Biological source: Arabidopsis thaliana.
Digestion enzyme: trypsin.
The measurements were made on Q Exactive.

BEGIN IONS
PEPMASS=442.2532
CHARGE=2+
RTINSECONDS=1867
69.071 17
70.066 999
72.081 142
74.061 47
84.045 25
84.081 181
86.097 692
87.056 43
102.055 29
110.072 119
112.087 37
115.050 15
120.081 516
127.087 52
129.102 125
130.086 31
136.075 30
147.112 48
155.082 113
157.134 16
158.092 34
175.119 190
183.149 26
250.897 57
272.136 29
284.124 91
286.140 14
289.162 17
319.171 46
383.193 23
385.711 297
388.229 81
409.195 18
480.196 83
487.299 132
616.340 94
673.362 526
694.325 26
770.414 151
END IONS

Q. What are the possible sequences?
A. IPGEVVNR
Confidence: very strong

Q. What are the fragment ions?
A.
mz,ion
175.119,y1+ +R
289.162,y2+ +N
388.229,y3+ +V
487.299,y4+ +V
616.340,y5+ +E
673.362,y6+ +G
770.414,y7+ +P
385.711,y7++
158.092,y1-NH3+
272.136,y2-NH3+
183.149,a2+
127.087,int PG-CO
155.082,int PG
284.124,int PGE
286.140,int GEV
383.193,int PGEV
70.066,immonium P
72.081,immonium V
84.045,immonium E-H2O
86.097,immonium L/I
87.056,immonium N
102.055,immonium E
112.087,immonium R-NH3

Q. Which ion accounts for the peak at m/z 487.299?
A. Assignment for m/z 487.299: y4+, i.e. the last 4 residues (VVNR), charge 1+.

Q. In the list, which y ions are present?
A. y1, y2, y3, y4, y5, y6 and y7.

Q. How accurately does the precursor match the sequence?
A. Theoretical m/z 442.2534; mass error -0.5 ppm.

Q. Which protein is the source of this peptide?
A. Acetyl-CoA:benzylalcohol acetyltranferase-like protein (BIA2, Q9FGV4), residues 199 to 206 (other genes whose proteins hold it: 1).